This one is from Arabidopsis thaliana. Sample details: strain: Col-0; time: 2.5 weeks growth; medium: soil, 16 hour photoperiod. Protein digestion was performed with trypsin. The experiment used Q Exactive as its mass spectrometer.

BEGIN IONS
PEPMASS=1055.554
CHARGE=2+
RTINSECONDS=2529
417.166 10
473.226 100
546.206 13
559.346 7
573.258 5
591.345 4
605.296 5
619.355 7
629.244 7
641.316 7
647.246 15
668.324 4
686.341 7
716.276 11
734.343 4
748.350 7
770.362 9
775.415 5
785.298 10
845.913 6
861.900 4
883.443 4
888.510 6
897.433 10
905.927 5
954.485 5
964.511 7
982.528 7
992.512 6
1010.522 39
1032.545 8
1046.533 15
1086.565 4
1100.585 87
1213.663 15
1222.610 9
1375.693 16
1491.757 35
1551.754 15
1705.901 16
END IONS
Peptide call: KFETLS(+27.99)YLPDLTDVELAK
P(correct): 0.40
Neutral mass: 2109.093 Da
Peak assignments:
mz,ion
559.35,y5
619.36,b5
641.32,int PDLTDV
775.42,y7
888.51,y8
897.43,b7
982.53,a8
992.51,b8-H2O
1010.52,b8
1046.53,precursor-H2O^2+
1100.59,y10
1213.66,y11
1222.61,b10
1491.76,y13
1551.75,b13
1705.90,y15